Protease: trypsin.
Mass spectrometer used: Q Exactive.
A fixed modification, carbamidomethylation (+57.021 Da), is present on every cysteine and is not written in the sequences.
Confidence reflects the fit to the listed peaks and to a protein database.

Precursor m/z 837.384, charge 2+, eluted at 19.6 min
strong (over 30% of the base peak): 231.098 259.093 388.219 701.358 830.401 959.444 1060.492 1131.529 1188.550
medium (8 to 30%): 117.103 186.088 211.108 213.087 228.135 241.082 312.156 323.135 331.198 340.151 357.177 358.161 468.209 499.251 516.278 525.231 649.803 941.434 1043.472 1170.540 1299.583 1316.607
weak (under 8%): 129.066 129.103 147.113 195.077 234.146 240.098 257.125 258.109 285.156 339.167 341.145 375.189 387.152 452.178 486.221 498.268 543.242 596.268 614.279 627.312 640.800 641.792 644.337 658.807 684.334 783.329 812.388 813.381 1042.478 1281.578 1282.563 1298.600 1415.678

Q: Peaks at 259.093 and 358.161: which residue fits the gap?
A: Between the peaks lies a gap of 99.068, matching valine (V), for which the residue mass is 99.068.

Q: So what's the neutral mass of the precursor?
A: Neutral mass = 2 × (m/z − 1.00728) = 1672.753 Da.

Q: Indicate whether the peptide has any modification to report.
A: None to report.

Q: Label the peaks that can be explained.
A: y1 +K = 147.113, y2 +S = 234.146, y3 +P = 331.198, y4 +G = 388.219, y5 +Q = 516.278, y6 +Q = 644.337, y7 +G = 701.358, y8 +E = 830.401, y9 +E = 959.444, y10 +T = 1060.492, y11 +A = 1131.529, y12 +G = 1188.550, y13 +Q = 1316.607, y13 2+ = 658.807, y14 +V = 1415.678, b2 +EE = 259.093, b3 +V = 358.161, b4 +Q = 486.221, b5 +G = 543.242, b6 +A = 614.279, y1-H2O = 129.103, y5-H2O = 498.268, y5-NH3 = 499.251, y6-NH3 = 627.312, y7-NH3 = 684.334, y8-H2O = 812.388, y8-NH3 = 813.381, y9-H2O = 941.434, y10-H2O = 1042.478, y10-NH3 = 1043.472, y12-H2O = 1170.540, y13-H2O = 1298.600, y13-NH3 = 1299.583, y13-H2O 2+ = 649.803, b2-H2O = 241.082, b3-H2O = 340.151, b4-H2O = 468.209, b5-H2O = 525.231, b6-H2O = 596.268, a2 = 231.098, int GA = 129.066, int QG = 186.088, int VQ = 228.135, int QQ = 257.125, int VQG = 285.156, int EVQ-H2O = 339.167, int EVQ = 357.177

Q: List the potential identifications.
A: EEVQGATEEGQQGPSK
Estimated confidence: near certain
Competing matches: nothing close

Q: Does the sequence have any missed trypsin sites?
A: No, none.

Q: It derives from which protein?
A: Aspartate--tRNA ligase, cytoplasmic (DARS1, A0A671XKG4), residues 4 to 19.